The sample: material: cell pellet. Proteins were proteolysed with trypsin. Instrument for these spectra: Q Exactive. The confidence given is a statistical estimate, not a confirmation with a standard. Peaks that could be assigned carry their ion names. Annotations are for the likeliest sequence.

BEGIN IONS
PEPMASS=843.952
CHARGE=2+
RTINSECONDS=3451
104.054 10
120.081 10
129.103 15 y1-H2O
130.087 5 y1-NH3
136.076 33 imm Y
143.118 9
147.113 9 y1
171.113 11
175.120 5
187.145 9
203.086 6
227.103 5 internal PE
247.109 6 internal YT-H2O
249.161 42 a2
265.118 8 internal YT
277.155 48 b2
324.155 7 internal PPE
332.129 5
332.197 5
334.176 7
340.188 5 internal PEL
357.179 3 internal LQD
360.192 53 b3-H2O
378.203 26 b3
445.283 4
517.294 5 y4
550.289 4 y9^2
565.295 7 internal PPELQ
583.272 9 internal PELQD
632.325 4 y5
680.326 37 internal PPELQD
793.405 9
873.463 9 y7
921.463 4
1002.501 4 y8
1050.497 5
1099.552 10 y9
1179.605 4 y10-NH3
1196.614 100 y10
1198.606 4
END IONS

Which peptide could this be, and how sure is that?
LYTIPPELQDIQEK - 99%

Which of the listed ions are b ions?
b2 and b3.

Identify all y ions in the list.
y1, y4, y5, y7, y8, y9 and y10.

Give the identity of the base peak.
That peak, m/z 1196.614, is y10: the last 10 residues (PPELQDIQEK), charge 1+.